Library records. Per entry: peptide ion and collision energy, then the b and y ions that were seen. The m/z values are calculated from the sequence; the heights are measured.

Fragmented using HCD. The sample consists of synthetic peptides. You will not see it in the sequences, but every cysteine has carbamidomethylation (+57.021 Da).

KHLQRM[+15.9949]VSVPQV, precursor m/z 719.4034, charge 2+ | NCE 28
118.086  23 (y1)
246.145  58 (y2)
343.198  999 (y3)
548.308  209 (b9++)
596.835  54 (b10++)
655.356  200 (y11++)
660.864  187 (b11++)
909.509  57 (b7)
1095.609  582 (b9)
1172.646  49 (y10)

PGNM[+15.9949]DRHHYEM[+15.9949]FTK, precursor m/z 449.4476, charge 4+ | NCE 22
147.113  103 (y1)
155.081  24 (b2)
248.160  21 (y2)
321.140  127 (b8+++)
375.495  156 (b9+++)
395.229  25 (y3)
412.677  302 (b7++)
417.689  317 (y6++)
418.509  179 (b10+++)
422.201  100 (y9+++)
467.521  214 (b11+++)
481.206  400 (b8++)
486.218  274 (y7++)
516.543  28 (b12+++)
531.187  47 (b5)
542.264  78 (y4)
547.570  115 (y12+++)
550.226  144 (b13+++)
562.738  23 (b9++)
566.577  999 (y13+++)
627.259  46 (b10++)
671.307  158 (y5)
700.777  101 (b11++)
774.311  59 (b12++)
824.347  23 (b7)
834.370  80 (y6)

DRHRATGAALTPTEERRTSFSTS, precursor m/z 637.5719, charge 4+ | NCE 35
106.050  252 (y1)
207.098  288 (y2)
272.135  150 (b2)
283.151  209 (b4++)
294.130  26 (y3)
318.670  44 (b5++)
369.194  35 (b6++)
384.207  20 (b11+++)
397.704  54 (b7++)
409.194  47 (b3)
433.223  53 (b8++)
466.560  25 (y12+++)
468.742  217 (b9++)
471.244  539 (y8++)
500.243  17 (y13+++)
525.284  334 (b10++)
535.765  999 (y9++)
536.269  481 (b15+++)
565.295  21 (b4)
575.807  472 (b11++)
588.303  108 (b16+++)
640.337  43 (b17+++)
650.810  24 (y11++)
674.858  128 (b13++)
699.336  396 (y12++)
713.698  49 (y20+++)
737.380  214 (b6)
739.379  369 (b14++)
749.860  241 (y13++)
752.053  31 (b20+++)
759.384  356 (y21+++)
785.379  72 (y7)
794.402  45 (b7)
803.900  101 (b15++)
806.402  195 (y14++)
841.921  175 (y15++)
877.439  110 (y16++)
905.950  135 (y17++)
941.480  24 (y8)
956.474  61 (y18++)
991.993  72 (y19++)

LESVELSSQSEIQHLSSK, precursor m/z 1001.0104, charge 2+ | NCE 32
147.113  118 (y1)
234.145  184 (y2)
243.134  786 (b2)
321.177  524 (y3)
330.166  771 (b3)
429.234  173 (b4)
434.261  341 (y4)
558.277  217 (b5)
571.320  842 (y5)
622.318  94 (y11++)
671.361  85 (b6)
699.378  249 (y6)
722.376  115 (y13++)
812.462  265 (y7)
879.947  79 (y16++)
941.505  125 (y8)
1028.537  579 (y9)
1156.596  169 (y10)
1243.628  574 (y11)
1330.660  999 (y12)
1443.744  527 (y13)
1572.786  385 (y14)
1758.887  92 (y16)

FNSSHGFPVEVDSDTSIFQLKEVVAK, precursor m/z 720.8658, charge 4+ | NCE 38
147.113  447 (y1)
159.113  34 (y3++)
218.150  581 (y2)
262.119  163 (b2)
315.635  35 (b6++)
317.218  332 (y3)
389.169  70 (b7++)
416.287  188 (y4)
437.696  162 (b8++)
531.321  132 (y9++)
545.329  238 (y5)
551.751  38 (b10++)
573.242  97 (b5)
587.863  85 (y10++)
630.263  478 (b6)
673.424  248 (y6)
681.903  196 (y12++)
739.417  59 (y13++)
777.331  999 (b7)
782.933  98 (y14++)
786.508  215 (y7)
840.446  181 (y15++)
874.384  57 (b8)
914.567  179 (y8)
954.502  69 (y17++)
973.453  239 (b9)
1061.635  445 (y9)
1102.495  258 (b10)
1104.516  51 (b20++)
1174.719  83 (y10)
1261.751  68 (y11)

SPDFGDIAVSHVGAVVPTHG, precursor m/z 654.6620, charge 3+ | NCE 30
185.092  342 (b2)
213.098  382 (y2)
300.119  649 (b3)
314.146  88 (y3)
411.199  999 (y4)
447.187  79 (b4)
487.264  100 (y10++)
510.267  171 (y5)
530.780  112 (y11++)
563.762  153 (b11++)
580.315  84 (y12++)
609.336  84 (y6)
613.296  88 (b12++)
615.833  155 (y13++)
619.236  89 (b6)
672.375  116 (y14++)
677.325  88 (b14++)
680.373  65 (y7)
729.889  70 (y15++)
737.394  458 (y8)
758.399  428 (y16++)
803.357  48 (b8)
831.934  223 (y17++)
836.462  194 (y9)
889.447  197 (y18++)
902.425  55 (b9)
973.521  77 (y10)
989.457  66 (b10)
1060.553  97 (y11)

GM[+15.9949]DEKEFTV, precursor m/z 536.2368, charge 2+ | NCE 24
118.086  566 (y1)
205.064  411 (b2)
219.134  804 (y2)
320.091  135 (b3)
366.202  54 (y3)
427.173  90 (b7++)
449.134  128 (b4)
477.697  624 (b8++)
507.726  62 (y8++)
577.229  61 (b5)
623.340  129 (y5)
706.271  207 (b6)
752.383  142 (y6)
853.340  995 (b7)
867.409  939 (y7)
954.387  999 (b8)

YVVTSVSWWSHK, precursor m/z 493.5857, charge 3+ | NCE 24
147.113  17 (y1)
263.139  241 (b2)
279.145  4 (y4++)
284.172  12 (y2)
362.207  16 (b3)
371.204  29 (y3)
372.185  8 (y5++)
415.701  27 (y6++)
463.255  4 (b4)
465.235  11 (y7++)
508.751  87 (y8++)
557.283  44 (y4)
559.275  218 (y9++)
608.809  999 (y10++)
658.343  141 (y11++)
743.362  35 (y5)
830.394  84 (y6)
929.463  21 (y7)
1016.495  59 (y8)
1117.542  21 (y9)